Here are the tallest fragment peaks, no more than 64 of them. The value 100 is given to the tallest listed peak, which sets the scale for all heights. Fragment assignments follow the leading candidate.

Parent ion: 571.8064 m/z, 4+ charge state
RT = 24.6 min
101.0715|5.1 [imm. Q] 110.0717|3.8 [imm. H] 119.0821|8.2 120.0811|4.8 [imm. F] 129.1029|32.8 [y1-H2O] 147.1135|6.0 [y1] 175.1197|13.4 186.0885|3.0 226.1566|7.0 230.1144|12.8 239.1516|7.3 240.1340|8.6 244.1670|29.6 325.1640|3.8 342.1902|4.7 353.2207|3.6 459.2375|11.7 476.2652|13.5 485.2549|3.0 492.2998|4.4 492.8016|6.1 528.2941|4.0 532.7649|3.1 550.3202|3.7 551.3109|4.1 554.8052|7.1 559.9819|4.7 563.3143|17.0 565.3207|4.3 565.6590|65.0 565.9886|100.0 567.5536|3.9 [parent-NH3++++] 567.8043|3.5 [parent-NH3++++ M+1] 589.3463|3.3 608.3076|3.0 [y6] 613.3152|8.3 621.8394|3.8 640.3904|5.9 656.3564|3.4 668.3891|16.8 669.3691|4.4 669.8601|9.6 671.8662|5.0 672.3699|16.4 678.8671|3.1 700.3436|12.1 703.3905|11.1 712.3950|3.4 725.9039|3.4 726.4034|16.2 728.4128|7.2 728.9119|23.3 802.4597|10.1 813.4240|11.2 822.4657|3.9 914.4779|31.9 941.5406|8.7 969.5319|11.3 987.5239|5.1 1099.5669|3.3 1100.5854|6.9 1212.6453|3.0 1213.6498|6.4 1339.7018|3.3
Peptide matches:
1) GGQGKVEITHILEEGKGEFAGK, 0.60
Observed mass: 2283.196 Da

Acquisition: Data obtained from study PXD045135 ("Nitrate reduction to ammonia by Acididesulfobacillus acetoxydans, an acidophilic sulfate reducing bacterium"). Source species: Acididesulfobacillus acetoxydans. Conditions of this sample: strain: DSM 29876; material: cells; medium: anoxic basal medium with glycerol and yeast extract; time: mid-exponential phase; treatment: sulfate as electron acceptor (20 mM sulfate). Enzyme used for proteolysis: trypsin. Instrument: Orbitrap Exploris 480, HCD.